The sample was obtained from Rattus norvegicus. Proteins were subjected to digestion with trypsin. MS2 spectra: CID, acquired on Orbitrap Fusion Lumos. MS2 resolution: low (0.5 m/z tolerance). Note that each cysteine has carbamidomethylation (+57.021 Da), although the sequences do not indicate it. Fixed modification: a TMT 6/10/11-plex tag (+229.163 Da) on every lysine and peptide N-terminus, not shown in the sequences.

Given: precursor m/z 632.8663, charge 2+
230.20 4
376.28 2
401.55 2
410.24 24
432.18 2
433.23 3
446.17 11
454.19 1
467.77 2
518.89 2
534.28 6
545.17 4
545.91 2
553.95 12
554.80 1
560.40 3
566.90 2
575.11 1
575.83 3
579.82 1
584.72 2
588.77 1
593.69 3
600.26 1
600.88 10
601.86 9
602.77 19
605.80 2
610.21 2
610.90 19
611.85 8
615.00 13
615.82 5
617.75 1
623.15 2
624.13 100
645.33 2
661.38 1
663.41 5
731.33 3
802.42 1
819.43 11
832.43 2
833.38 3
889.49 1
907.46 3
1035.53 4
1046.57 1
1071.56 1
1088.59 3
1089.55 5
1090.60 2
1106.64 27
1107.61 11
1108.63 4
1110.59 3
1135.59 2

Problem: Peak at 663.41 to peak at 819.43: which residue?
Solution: A residue mass of 156.10, that of arginine (R), matches the observed gap of 156.02.

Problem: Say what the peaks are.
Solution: 433.23 is y(2); 534.28 is y(3); 663.41 is y(4); 819.43 is y(5); 410.24 is y(5)^2+; 446.17 is b(2); 731.33 is b(4); 832.43 is b(5); 645.33 is y(4)-18; 624.13 is prec-18^2+

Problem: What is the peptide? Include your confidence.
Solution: TDRETGK
Est. probability: 99%

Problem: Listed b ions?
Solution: b2, b4 and b5.